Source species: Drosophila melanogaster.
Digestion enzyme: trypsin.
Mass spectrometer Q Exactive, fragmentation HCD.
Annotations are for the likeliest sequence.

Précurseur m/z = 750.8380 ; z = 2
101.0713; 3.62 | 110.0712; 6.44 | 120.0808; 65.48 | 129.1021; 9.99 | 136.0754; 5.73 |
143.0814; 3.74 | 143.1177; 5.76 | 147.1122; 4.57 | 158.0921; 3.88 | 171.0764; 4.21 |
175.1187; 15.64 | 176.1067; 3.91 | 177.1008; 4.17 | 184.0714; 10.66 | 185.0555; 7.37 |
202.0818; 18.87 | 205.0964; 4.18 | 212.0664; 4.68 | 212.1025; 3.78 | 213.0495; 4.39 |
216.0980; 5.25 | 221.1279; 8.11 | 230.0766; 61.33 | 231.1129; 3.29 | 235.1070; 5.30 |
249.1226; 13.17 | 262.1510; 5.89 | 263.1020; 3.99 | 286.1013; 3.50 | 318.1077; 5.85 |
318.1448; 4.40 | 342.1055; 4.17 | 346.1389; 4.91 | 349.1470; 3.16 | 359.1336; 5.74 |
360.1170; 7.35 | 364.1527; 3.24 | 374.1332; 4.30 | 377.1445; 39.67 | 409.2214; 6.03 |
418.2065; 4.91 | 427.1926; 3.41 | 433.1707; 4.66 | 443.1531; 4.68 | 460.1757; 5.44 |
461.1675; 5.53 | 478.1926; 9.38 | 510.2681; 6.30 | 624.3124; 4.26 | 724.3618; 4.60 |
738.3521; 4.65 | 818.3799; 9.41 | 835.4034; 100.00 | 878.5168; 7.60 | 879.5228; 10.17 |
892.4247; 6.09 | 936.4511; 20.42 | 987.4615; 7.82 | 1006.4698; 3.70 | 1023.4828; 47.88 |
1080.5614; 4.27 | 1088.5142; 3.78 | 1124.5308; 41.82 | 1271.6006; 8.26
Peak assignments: 120.0808 [immonium F], 158.0921 [y1-NH3+], 175.1187 [y1+], 202.0818 [a2+], 212.0664 [b2-H2O+], 212.1025 [PN internal], 213.0495 [b2-NH3+], 216.0980 [NT internal], 221.1279 [FT-CO internal], 230.0766 [b2+], 231.1129 [FT-H2O internal], 235.1070 [FS internal], 249.1226 [FT internal], 262.1510 [y2+], 263.1020 [DF internal], 346.1389 [DFT-H2O internal], 349.1470 [a3+], 359.1336 [b3-H2O+], 360.1170 [b3-NH3+], 364.1527 [DFT internal], 377.1445 [b3+], 409.2214 [y3+], 418.2065 [y7++], 427.1926 [TPNN internal], 461.1675 [b4-NH3+], 478.1926 [b4+], 510.2681 [y4+], 624.3124 [y5+], 738.3521 [y6+], 818.3799 [y7-NH3+], 835.4034 [y7+], 936.4511 [y8+], 1023.4828 [y9+], 1124.5308 [y10+], 1271.6006 [y11+]
Rank 1: NDFTSTPNNTFSR [99%]
PTMs: none
Molecular formula: C63H93N19O24
Share of listed intensity explained: 78%
Source protein: Nopp140, isoform E (Nopp140, M9PFZ1)
Species: Drosophila melanogaster
Observed mass: 1499.661 Da
Order not fixed by the main ion series: N1-D2